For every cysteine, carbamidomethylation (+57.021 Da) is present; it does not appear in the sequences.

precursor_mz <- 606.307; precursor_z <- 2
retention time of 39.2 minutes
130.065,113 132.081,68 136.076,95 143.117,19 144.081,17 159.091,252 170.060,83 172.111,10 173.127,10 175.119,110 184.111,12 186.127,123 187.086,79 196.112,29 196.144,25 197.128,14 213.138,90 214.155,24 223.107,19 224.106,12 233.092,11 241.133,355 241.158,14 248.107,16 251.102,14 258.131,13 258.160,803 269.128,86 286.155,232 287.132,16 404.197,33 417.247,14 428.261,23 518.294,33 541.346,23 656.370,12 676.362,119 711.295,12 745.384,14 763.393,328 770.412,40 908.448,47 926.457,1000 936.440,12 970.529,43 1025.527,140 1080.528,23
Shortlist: {"WVYSASTLER": "very strong, 99%"}
Modified residues: none | Molecular formula: C55H82N14O17 | Bond coverage: 8 of 9 | Protein match: 72 kDa type IV collagenase (Mmp2, P33434) | Position in protein: 543-552 | Organism: Mus musculus | Order taken from the database: A5-S6
Peak annotations: 926.46 -> y8; 258.16 -> a2; 763.39 -> y7; 159.09 -> immonium W; 286.16 -> b2; 1025.53 -> y9; 676.36 -> y6; 175.12 -> y1; 136.08 -> immonium Y; 908.45 -> b8; 518.29 -> y4; 223.11 -> int YS-CO; 287.13 -> y2-NH3; 417.25 -> y3; 251.10 -> int YS; 745.38 -> y7-H2O; 233.09 -> int YS-H2O

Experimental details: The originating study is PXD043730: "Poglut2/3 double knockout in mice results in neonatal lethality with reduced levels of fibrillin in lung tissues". The sample derives from Mus musculus. Cleavage enzyme: trypsin. Instrument: Q Exactive; fragmentation: HCD.